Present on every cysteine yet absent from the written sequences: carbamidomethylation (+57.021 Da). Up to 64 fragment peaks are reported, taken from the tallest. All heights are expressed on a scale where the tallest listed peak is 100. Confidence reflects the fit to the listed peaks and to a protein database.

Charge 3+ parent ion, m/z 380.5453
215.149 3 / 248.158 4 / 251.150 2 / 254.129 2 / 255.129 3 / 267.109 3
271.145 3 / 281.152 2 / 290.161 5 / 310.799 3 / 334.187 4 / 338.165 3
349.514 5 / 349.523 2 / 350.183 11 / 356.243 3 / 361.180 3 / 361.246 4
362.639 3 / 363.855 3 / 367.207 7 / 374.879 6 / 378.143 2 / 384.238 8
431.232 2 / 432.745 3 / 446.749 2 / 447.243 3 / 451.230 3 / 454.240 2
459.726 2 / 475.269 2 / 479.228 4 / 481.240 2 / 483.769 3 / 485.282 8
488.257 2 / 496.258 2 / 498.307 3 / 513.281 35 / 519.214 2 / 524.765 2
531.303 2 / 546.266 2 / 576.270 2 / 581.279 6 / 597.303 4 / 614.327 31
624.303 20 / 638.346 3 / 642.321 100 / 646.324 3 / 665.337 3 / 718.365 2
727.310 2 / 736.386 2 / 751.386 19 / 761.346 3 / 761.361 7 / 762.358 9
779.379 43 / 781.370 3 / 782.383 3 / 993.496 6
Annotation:
m/z 248.158: y2
m/z 251.150: internal-HI
m/z 254.129: b2-NH3
m/z 267.109: internal-EH
m/z 356.243: a3
m/z 361.246: y3
m/z 367.207: b3-NH3
m/z 384.238: b3
m/z 481.240: internal-EHIT
m/z 485.282: a4
m/z 488.257: b8-H2O 2+
m/z 496.258: b4-NH3
m/z 498.307: y4
m/z 513.281: b4
m/z 614.327: a5
m/z 624.303: b5-H2O
m/z 642.321: b5
m/z 751.386: a6
m/z 761.361: b6-H2O
m/z 762.358: b6-NH3
m/z 779.379: b6
m/z 993.496: b8
Call: NRLEEHITK, probability 0.99
Mods: none
Chemical formula: C48H82N16O16
Calculated mass: 1138.6095 Da

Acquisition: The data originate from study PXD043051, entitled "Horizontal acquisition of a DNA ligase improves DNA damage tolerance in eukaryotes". Sample origin: Adineta vaga. Sample details: material: whole animal soluble protein extract. The sample was digested using trypsin. Data acquired on timsTOF Pro.